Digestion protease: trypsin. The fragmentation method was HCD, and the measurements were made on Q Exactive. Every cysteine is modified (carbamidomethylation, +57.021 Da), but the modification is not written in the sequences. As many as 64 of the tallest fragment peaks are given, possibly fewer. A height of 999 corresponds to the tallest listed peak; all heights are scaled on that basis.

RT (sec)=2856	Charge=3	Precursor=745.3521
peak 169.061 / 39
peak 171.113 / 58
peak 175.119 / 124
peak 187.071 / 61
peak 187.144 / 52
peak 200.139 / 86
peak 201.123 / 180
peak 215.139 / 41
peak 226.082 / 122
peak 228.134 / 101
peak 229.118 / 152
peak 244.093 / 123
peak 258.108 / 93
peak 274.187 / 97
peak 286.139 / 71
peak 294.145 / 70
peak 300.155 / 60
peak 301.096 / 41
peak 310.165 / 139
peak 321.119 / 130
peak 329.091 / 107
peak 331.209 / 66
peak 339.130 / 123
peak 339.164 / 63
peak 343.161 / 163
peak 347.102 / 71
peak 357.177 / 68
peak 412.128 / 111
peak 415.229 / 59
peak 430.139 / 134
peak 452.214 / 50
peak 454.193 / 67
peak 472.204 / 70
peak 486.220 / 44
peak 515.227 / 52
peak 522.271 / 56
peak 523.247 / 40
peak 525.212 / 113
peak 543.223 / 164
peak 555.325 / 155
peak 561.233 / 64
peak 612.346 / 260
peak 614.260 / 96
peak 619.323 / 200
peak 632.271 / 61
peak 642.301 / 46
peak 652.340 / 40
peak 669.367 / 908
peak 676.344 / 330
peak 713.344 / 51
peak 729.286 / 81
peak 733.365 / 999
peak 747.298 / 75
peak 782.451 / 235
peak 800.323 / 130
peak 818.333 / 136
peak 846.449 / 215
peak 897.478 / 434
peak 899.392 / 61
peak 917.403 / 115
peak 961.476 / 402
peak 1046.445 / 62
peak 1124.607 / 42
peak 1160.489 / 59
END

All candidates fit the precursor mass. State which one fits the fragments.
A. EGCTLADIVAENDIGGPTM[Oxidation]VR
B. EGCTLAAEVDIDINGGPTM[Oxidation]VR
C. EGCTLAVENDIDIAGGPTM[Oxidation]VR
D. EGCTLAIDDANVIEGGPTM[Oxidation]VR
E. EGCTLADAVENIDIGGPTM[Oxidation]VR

Option E: EGCTLADAVENIDIGGPTM[Oxidation]VR. Matched b and y ions stand at 14 for A, 12 for B, 11 for C, 13 for D and 18 for E.

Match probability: 99%
Identified fragments: 169.06 [b(2)-H2O] | 171.11 [int. AV] | 175.12 [y(1)] | 187.07 [b(2)] | 187.14 [int. TL-CO] | 200.14 [int. NI-CO] | 201.12 [int. VE-CO] | 215.14 [int. TL] | 226.08 [int. EN-H2O] | 228.13 [int. NI] | 229.12 [int. VE] | 244.09 [int. EN] | 258.11 [int. ADA] | 274.19 [y(2)] | 286.14 [int. DAV] | 300.16 [int. LAD] | 310.17 [y(5)++] | 329.09 [b(3)-H2O] | 339.16 [int. ENI-H2O] | 343.16 [int. VEN] | 347.10 [b(3)] | 357.18 [int. ENI] | 430.14 [b(4)-H2O] | 472.20 [int. ENID] | 522.27 [y(4)] | 543.22 [b(5)-H2O] | 555.33 [y(5)-CH4SO] | 561.23 [b(5)] | 612.35 [y(6)-CH4SO] | 614.26 [b(6)-H2O] | 619.32 [y(5)] | 632.27 [b(6)] | 669.37 [y(7)-CH4SO] | 676.34 [y(6)] | 729.29 [b(7)-H2O] | 733.37 [y(7)] | 747.30 [b(7)] | 782.45 [y(8)-CH4SO] | 800.32 [b(8)-H2O] | 818.33 [b(8)] | 846.45 [y(8)] | 897.48 [y(9)-CH4SO] | 899.39 [b(9)-H2O] | 917.40 [b(9)] | 961.48 [y(9)] | 1046.45 [b(10)] | 1124.61 [y(11)-CH4SO] | 1160.49 [b(11)]